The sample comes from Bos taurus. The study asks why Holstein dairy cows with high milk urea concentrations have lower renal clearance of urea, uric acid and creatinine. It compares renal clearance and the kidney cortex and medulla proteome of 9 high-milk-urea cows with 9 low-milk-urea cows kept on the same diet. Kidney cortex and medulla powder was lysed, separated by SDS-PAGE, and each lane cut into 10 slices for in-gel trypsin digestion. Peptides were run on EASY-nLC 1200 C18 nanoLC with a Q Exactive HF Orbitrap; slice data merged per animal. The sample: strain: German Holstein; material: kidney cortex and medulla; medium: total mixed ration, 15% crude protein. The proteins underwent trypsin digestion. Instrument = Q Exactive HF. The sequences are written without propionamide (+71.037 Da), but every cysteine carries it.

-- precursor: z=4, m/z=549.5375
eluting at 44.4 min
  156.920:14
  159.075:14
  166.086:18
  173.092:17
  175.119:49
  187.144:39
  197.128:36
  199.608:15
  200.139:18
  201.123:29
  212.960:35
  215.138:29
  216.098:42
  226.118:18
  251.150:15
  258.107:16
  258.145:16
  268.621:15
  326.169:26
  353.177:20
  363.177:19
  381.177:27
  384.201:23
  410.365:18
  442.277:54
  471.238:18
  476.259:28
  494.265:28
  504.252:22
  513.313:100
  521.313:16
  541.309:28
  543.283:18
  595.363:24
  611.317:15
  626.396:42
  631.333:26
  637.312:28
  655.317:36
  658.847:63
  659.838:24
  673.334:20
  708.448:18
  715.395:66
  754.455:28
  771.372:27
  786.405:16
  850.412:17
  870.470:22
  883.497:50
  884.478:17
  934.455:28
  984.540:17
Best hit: FVHSTTLPQHLPSQQLM(ox)SK
Conf.: 90%
Precursor error: +0.2 ppm
Order not shown by the fragments: F1-H3, P8-L11, P12-Q15, M17-K19
Peaks accounted for: 381.177 = y_3; 384.201 = b_3; 471.238 = b_4; 476.259 = y_4-H2O; 494.265 = y_4; 631.333 = b_11²⁺; 655.317 = b_6-H2O; 673.334 = b_6; 786.405 = b_7; 934.455 = y_8
Probable co-eluting peptide: LTEQLAGPLR (2+, m/z 549.32): 175.119 = y_1; 215.138 = b_2; 442.277 = y_4; 513.313 = y_5; 626.396 = y_6; 754.455 = y_7; 883.497 = y_8; 984.540 = y_9